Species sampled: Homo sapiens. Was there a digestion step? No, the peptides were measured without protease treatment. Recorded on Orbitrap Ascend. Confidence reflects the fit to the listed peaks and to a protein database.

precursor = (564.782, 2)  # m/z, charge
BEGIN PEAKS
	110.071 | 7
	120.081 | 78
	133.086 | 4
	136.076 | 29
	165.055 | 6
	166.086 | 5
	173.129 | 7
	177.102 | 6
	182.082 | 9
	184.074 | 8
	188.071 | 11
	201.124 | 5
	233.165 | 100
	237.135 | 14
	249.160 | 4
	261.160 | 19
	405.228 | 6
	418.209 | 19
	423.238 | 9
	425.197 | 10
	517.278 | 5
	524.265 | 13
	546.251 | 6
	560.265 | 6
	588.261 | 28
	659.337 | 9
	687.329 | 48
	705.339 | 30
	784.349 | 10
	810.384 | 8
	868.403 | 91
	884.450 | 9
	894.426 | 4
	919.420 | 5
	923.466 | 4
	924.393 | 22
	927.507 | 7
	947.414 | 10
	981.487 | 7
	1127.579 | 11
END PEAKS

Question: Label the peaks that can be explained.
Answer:
a2+	233.17
y7+	868.40
imm(F)	120.08
y6+	705.34
imm(Y)	136.08
y3+	418.21
b2+	261.16
int VH	237.14
int GMVH	425.20
y1+	182.08
y8+	981.49
imm(H)	110.07
y4+	517.28

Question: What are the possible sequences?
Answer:
1) FLYGMVHVY: 99%

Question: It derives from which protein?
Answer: ER membrane protein complex subunit 6 (EMC6, Q9BV81), residues 102 to 110.

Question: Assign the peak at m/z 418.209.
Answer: At m/z 418.209: y3+, corresponding to the last 3 residues (HVY), charge 1+.

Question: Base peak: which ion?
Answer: The ion a2+ gives the peak at m/z 233.165; it corresponds to the first 2 residues (FL), charge 1+, minus CO.

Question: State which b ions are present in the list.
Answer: b2.